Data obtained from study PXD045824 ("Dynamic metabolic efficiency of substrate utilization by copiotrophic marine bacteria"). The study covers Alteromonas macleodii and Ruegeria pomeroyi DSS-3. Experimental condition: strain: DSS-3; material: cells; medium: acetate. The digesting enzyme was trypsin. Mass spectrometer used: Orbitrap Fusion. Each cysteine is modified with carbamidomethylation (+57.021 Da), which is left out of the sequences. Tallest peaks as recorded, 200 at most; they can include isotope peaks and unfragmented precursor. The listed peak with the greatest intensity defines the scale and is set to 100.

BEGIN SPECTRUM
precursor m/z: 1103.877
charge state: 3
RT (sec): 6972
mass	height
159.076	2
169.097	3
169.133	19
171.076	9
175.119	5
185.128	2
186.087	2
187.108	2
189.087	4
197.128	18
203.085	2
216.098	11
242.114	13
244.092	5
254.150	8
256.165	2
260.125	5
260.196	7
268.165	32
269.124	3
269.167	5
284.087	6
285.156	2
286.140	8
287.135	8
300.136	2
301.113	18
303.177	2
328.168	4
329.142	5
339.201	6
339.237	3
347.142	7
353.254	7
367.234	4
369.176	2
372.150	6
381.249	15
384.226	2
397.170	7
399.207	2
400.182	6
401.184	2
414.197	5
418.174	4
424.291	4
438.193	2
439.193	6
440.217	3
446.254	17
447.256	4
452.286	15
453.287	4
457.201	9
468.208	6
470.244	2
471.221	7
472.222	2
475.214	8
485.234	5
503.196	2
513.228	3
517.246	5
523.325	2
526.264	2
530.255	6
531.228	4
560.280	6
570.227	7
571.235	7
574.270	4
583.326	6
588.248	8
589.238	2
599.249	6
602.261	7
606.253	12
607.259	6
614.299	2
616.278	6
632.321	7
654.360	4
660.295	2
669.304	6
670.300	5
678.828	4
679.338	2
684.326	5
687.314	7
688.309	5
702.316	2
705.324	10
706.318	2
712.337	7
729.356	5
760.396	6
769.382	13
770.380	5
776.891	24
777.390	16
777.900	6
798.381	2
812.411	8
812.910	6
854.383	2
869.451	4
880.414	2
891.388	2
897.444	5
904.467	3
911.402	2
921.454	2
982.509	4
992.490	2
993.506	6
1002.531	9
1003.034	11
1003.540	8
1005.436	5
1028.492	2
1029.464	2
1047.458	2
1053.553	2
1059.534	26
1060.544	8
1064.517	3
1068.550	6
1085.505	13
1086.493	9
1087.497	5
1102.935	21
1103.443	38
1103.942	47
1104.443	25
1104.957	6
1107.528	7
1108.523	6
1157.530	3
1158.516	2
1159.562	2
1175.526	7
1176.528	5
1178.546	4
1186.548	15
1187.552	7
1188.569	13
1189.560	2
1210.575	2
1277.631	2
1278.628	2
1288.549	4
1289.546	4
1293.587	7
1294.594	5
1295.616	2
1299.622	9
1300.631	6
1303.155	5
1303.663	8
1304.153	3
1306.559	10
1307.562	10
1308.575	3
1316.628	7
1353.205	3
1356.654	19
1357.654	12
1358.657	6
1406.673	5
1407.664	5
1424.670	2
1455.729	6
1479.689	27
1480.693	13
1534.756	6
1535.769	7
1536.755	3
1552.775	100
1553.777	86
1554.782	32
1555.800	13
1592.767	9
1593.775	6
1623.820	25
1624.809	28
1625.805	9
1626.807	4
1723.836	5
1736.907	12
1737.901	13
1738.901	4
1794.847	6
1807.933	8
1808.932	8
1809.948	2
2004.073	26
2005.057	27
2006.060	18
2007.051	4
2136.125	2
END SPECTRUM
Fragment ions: y(2) +IK = 260.196; y(4) +GE = 446.254; y(6) +AD = 632.321; y(7) +H = 769.382; y(8) +Q = 897.444; y(9) +M = 1028.492; y(10) +G = 1085.505; y(11) +T = 1186.548; y(12) +L = 1299.622; y(13) +G = 1356.654; y(13) 2+ = 678.828; y(14) +V = 1455.729; y(15) +P = 1552.775; y(15) 2+ = 776.891; y(16) +A = 1623.820; y(16) 2+ = 812.411; y(17) +L = 1736.907; y(18) +A = 1807.933; y(18) 2+ = 904.467; y(20) +PV = 2004.073; y(20) 2+ = 1002.531; y(26) 2+ = 1303.155; b(2) +ST = 189.087; b(3) +A = 260.125; b(5) +SQ = 475.214; b(6) +M = 606.253; b(7) +V = 705.324; b(10) +GQD = 1005.436; b(12) +VA = 1175.526; b(13) +M = 1306.559; y(8)-NH3 = 880.414; y(8)-H2O 2+ = 440.217; y(15)-H2O = 1534.756; y(15)-NH3 = 1535.769; y(20)-H2O 2+ = 993.506; y(21)-NH3 2+ = 1059.534; b(2)-H2O = 171.076; b(3)-H2O = 242.114; b(4)-H2O = 329.142; b(5)-H2O = 457.201; b(6)-H2O = 588.248; b(6)-NH3 = 589.238; b(7)-H2O = 687.314; b(11)-H2O = 1086.493; b(12)-H2O = 1157.530; b(12)-NH3 = 1158.516; b(13)-H2O = 1288.549; b(13)-NH3 = 1289.546; int. AS = 159.076; int. AP = 169.097; int. PV-CO = 169.133; int. AL = 185.128; int. GQ = 186.087; int. PV = 197.128; int. AM = 203.085; int. SQ = 216.098; int. QD = 244.092; int. PVG = 254.150; int. ALA = 256.165; int. PVA = 268.165; int. ASQ-H2O = 269.124; int. VGQ = 285.156; int. DVA = 286.140; int. ASQ = 287.135; int. AMP = 300.136; int. GQD = 301.113; int. MPV = 328.168; int. PVGL = 367.234; int. PVAL = 381.249; int. VAMP = 399.207; int. VGQD = 400.182; int. QDVA = 414.197; int. ASQM = 418.174; int. PVALA = 452.286; int. PVA iso1 = 269.167; int. VGQD iso1 = 401.184; y(4) iso1 = 447.256; int. PVALA iso1 = 453.287; b(6) iso1 = 607.259; y(7) iso1 = 770.380; y(15) 2+ iso1 = 777.390; y(16) 2+ iso1 = 812.910; y(20) 2+ iso1 = 1003.034; y(20) 2+ iso2 = 1003.540; b(11)-H2O iso1 = 1087.497; b(12) iso1 = 1176.528; y(11) iso1 = 1187.552; y(12) iso1 = 1300.631; y(26) 2+ iso1 = 1303.663; y(26) 2+ iso2 = 1304.153; b(13) iso1 = 1307.562; b(13) iso2 = 1308.575; y(13) iso1 = 1357.654; y(13) iso2 = 1358.657; y(15) iso1 = 1553.777; y(15) iso2 = 1554.782; y(17) iso1 = 1737.901; y(17) iso2 = 1738.901; y(18) iso1 = 1808.932; y(18) iso2 = 1809.948
Potential peptides:
1) STASQMVGQDVAMPVALAPVGLTGMQHADGEIK (very high)
Formula: C140H233N39O47S3
Matched intensity: 60%
Protein match: L-lactate dehydrogenase, putative (SPO0813, Q5LV89)
Protein positions: 60-92
Neutral mass: 3308.609 Da